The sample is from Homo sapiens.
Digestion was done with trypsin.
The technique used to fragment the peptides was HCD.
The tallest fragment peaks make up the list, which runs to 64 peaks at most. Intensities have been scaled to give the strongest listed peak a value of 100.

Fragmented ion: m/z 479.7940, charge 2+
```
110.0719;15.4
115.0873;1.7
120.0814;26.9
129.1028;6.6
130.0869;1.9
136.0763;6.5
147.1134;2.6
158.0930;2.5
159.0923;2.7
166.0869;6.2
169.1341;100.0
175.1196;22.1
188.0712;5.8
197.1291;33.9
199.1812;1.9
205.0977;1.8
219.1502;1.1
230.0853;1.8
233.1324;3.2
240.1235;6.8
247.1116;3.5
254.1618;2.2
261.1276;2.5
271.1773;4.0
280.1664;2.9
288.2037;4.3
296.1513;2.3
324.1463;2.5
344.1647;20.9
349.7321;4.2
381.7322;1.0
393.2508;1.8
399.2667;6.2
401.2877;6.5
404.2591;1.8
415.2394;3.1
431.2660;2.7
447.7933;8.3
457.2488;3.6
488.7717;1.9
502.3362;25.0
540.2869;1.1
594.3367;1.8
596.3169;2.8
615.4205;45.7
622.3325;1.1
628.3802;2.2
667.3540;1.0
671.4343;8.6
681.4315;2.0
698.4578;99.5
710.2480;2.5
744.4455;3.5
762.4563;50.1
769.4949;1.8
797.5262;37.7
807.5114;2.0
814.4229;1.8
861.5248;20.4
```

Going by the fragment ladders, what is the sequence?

The precursor's neutral mass is 957.573 Da, given m/z 479.7940 and charge 2+.

y series from the C-terminal end, starting value H2O + H+ (19.018):
y1 175.1196: +156.1018 = R
y2 288.2037: +113.0841 = L/I
y3 401.2877: +113.0840 = L/I
y4 502.3362: +101.0485 = T
y5 615.4205: +113.0843 = L/I
y6 762.4563: +147.0358 = M(+15.99)
y7 861.5248: +99.0685 = V
From the last y ion to the whole peptide (MH+): 97.06 = P

With a proton (1.007) as the starting point, the b ladder from the N-terminus reads:
b2 197.1291: +196.1218 = a gap that fits P + V (order open)
b3 344.1647: +147.0356 = M(+15.99)
b4 457.2488: +113.0841 = L/I

The matching peptide is PVM(+15.99)LTLLR; 957.568 Da is its calculated mass. The ladders do not distinguish L from I.

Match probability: 0.99
What each peak is:
| m/z | ion |
|---|---|
| 158.09 | y1-NH3 |
| 169.13 | a2 |
| 175.12 | y1 |
| 197.13 | b2 |
| 233.13 | int M(+15.99)L-CO |
| 247.11 | int VM(+15.99) |
| 261.13 | int M(+15.99)L |
| 271.18 | y2-NH3 |
| 280.17 | b3-CH4SO |
| 288.20 | y2 |
| 344.16 | b3 |
| 349.73 | y6-CH4SO²⁺ |
| 381.73 | y6²⁺ |
| 393.25 | b4-CH4SO |
| 399.27 | y7-CH4SO²⁺ |
| 401.29 | y3 |
| 431.27 | y7²⁺ |
| 447.79 | prec-CH4SO²⁺ |
| 457.25 | b4 |
| 502.34 | y4 |
| 540.29 | b5-H2O |
| 615.42 | y5 |
| 698.46 | y6-CH4SO |
| 744.45 | y6-H2O |
| 762.46 | y6 |
| 797.53 | y7-CH4SO |
| 861.52 | y7 |